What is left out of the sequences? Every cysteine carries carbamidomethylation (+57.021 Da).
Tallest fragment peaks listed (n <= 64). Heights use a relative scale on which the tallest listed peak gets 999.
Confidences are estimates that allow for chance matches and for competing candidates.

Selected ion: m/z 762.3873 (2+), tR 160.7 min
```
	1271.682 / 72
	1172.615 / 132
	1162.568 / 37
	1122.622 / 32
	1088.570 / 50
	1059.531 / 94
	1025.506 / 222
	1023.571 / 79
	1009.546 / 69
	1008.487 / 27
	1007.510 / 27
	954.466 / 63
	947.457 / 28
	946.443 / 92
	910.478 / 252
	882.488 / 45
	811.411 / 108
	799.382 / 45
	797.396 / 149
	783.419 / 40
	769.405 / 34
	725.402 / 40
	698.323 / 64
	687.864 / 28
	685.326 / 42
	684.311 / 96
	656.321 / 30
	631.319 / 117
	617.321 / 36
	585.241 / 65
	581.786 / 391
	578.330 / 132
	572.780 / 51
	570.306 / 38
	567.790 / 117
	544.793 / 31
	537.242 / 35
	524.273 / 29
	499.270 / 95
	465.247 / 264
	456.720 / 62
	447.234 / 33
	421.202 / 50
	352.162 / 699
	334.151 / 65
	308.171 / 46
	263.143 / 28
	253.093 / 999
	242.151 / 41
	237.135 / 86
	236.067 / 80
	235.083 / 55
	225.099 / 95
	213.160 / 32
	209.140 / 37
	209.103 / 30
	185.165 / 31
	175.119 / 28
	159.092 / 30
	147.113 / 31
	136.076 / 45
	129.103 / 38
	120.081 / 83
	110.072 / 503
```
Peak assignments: y2+ (263.143); y4+ (499.270); y5+ (570.306); y7+ (799.382); y8+ (946.443); y9+ (1059.531); y10+ (1172.615); y11+ (1271.682); b2+ (253.093); b3+ (352.162); b4+ (465.247); b5+ (578.330); b6+ (725.402); b8+ (954.466); b9+ (1025.506); b10+ (1162.568); b10++ (581.786); b11++ (631.319); b12++ (687.864); b2-H2O+ (235.083); b3-H2O+ (334.151); b4-H2O+ (447.234); b9-NH3+ (1008.487); b10-H2O++ (572.780); a2+ (225.099); internal-VL-CO (185.165); internal-AH (209.103); internal-HV-CO (209.140); internal-VL (213.160); internal-HV (237.135); internal-AHV (308.171); imm(H) (110.072); imm(F) (120.081)
Proposed peptide: DHVLLFNDAHVLM (confidence 99%)
Modifications: none | Elemental formula: C69H106N18O19S | Theoretical neutral mass: 1522.7602 Da | Precursor error: -0.1 ppm | Share of listed intensity explained: 72% | Backbone bonds with an ion: 10 of 12 | Residues the ladder does not order: D1-H2, N7-D8

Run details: Recorded for this sample: organism: Gallus gallus; fraction: high-pH fraction 7. Protease used: trypsin. The mass spectrometer used was Q Exactive, with HCD as the fragmentation method.